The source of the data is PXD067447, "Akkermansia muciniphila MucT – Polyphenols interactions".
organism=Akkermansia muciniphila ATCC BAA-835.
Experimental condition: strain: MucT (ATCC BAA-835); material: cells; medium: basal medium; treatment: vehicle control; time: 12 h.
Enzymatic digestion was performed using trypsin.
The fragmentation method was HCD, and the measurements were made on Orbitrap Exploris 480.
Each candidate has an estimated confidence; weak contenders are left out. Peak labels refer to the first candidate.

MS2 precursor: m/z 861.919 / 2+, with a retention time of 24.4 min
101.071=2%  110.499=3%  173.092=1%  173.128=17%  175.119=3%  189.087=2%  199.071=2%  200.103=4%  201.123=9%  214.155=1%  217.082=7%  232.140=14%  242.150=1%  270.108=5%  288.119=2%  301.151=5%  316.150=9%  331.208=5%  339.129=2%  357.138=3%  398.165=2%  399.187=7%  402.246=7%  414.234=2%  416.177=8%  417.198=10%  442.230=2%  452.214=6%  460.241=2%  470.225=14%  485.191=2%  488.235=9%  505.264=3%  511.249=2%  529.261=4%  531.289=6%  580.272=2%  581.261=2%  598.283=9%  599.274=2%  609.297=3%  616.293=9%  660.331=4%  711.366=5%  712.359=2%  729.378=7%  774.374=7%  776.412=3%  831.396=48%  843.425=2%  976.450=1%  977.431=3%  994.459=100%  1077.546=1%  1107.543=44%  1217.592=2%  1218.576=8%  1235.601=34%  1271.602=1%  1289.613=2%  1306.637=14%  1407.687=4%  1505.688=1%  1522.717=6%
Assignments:
101.07: imm. Q
173.09: int TA
173.13: a2
175.12: y1
189.09: int DT-CO
199.07: int DT-H2O
200.10: int AQ
201.12: b2
214.16: int QI-CO
217.08: int DT
232.14: y2
242.15: int QI
270.11: int DTA-H2O
288.12: int DTA
301.15: int TAQ
316.15: b3
331.21: y3
399.19: b4-H2O
402.25: y4
414.23: int TAQI
416.18: int DTAQ
417.20: b4
460.24: a5
470.23: b5-H2O
488.24: b5
531.29: y5
598.28: b6-H2O
609.30: y11-H2O 2+
616.29: b6
660.33: y6
711.37: b7-H2O
729.38: b7
774.37: y7
831.40: y8
976.45: y9-H2O
977.43: y9-NH3
994.46: y9
1107.54: y10
1217.59: y11-H2O
1218.58: y11-NH3
1235.60: y11
1289.61: y12-NH3
1306.64: y12
1407.69: y13
1505.69: y14-NH3
1522.72: y14
Best candidate: SIDTAQIYGNEEAVGR, 99%
Modified residues: none; Monoisotopic mass: 1721.8220 Da; Bonds covered: 14 of 15; Source protein: 2,5-didehydrogluconate reductase (Amuc_1800, B2UN07); Protein positions: 42-57; Protein's organism: Akkermansia muciniphila; Observed mass: 1721.823 Da; Stretches of unproven order: S1-I2